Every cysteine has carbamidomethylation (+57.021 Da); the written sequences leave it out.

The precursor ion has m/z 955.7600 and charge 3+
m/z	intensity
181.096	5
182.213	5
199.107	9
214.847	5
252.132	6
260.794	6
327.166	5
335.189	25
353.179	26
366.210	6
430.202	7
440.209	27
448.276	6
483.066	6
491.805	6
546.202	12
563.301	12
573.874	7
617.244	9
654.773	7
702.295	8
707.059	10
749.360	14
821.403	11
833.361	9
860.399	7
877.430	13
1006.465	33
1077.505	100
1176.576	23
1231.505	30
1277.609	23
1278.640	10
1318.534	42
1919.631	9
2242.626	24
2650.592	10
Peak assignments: y10 (1077.505) | y9 (1006.465) | y3 (335.189) | y12 (1277.609) | y11 (1176.576) | y7 (749.360) | y8 (877.430) | y5 (563.301) | internal-PT (199.107) | y8-17 (860.399) | y4 (448.276) | internal-PT-18 (181.096)
Candidate: [Carbamyl]-TTDEGAKNNEESPTATVAEQGEDITSK (probable, 90%)
Modified residues: carbamylation on the N-terminus
Precursor error: -7.5 ppm
Explained intensity: 47%
Bond coverage: 9 of 26
Protein's organism: Homo sapiens
Neutral mass: 2864.258 Da
Residues whose order the peaks leave open: T1-A15, G21-E22, T25-K27

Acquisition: This sample is of Homo sapiens origin. The protease used was trypsin. Peptides were fragmented with HCD.